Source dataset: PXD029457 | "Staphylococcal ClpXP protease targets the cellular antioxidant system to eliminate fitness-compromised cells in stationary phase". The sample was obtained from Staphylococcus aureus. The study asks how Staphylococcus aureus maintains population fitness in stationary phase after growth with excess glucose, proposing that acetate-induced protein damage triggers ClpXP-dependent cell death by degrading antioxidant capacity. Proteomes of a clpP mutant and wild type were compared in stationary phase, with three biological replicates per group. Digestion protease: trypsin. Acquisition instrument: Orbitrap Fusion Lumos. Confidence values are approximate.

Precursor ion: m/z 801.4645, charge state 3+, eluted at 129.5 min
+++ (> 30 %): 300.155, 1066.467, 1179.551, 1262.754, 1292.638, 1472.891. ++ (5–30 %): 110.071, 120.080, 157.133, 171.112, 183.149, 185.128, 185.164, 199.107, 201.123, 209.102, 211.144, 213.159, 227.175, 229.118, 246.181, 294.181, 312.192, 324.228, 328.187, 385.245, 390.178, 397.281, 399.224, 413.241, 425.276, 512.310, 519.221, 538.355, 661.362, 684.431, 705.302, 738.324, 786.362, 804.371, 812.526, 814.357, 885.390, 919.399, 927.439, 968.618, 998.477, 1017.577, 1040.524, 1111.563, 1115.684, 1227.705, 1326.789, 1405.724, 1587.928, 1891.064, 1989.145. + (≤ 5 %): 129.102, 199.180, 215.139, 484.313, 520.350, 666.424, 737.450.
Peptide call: LADIVLW(kyn)DPIFFGVKPELVVK [probable]
Mods: oxidation to kynurenine on W7; Chemical formula: C118H184N24O29; Theoretical neutral mass: 2401.3661 Da; Explained intensity: 53%; Bond coverage: 12 of 20; Source protein: Urease subunit alpha (ureC, P67403); Residues: 433-453; Organism: Staphylococcus aureus; Neutral mass: 2401.372 Da; Stretches of unproven order: L1-A2, L6-W7, P9-I10, G13-V14, P16-V19, V20-K21
Assigned peaks: imm(F) 120.080 | y1-H2O 129.102 | a2 157.133 | internal PI-CO 183.149 | b2 185.128 | internal IV-CO 185.164 | internal DI-CO 201.123 | internal PI 211.144 | internal IV 213.159 | internal DI 229.118 | y2 246.181 | b3 300.155 | internal DIV 328.187 | a4 385.245 | internal ADIV 399.224 | b4 413.241 | a5 484.313 | b5 512.310 | y6-H2O 666.424 | y6 684.431 | y7 812.526 | y9 968.618 | y10 1115.684 | y11 1262.754 | y13 1472.891 | y14 1587.928 | y16 1891.064